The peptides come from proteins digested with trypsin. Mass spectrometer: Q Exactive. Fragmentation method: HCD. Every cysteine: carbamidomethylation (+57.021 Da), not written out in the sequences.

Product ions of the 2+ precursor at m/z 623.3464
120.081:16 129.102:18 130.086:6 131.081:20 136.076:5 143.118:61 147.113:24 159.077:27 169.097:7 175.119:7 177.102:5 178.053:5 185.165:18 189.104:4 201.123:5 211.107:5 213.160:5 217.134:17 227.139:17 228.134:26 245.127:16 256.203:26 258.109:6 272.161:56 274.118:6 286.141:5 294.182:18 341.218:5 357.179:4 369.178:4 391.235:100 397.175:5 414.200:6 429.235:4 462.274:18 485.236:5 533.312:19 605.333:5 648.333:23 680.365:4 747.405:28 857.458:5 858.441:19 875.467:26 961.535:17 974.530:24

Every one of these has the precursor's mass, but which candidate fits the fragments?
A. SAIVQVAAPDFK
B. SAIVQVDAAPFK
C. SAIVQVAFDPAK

B
Ion matches (b and y): 8 for A, 11 for B and 7 for C.

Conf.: 99%
Fragment matches: imm(F) at 120.08, y1-H2O at 129.10, y1-NH3 at 130.09, a2 at 131.08, y1 at 147.11, b2 at 159.08, internal AP at 169.10, internal IV-CO at 185.17, internal IV at 213.16, internal PF-CO at 217.13, internal VQ at 228.13, internal PF at 245.13, internal DAA at 258.11, b3 at 272.16, internal VDA at 286.14, y2 at 294.18, internal IVQ at 341.22, internal VDAA at 357.18, y3 at 391.24, internal QVDA at 414.20, y8-H2O 2+ at 429.24, y4 at 462.27, y5 at 533.31, y6 at 648.33, y7 at 747.41, y8-H2O at 857.46, y8-NH3 at 858.44, y8 at 875.47, y9 at 974.53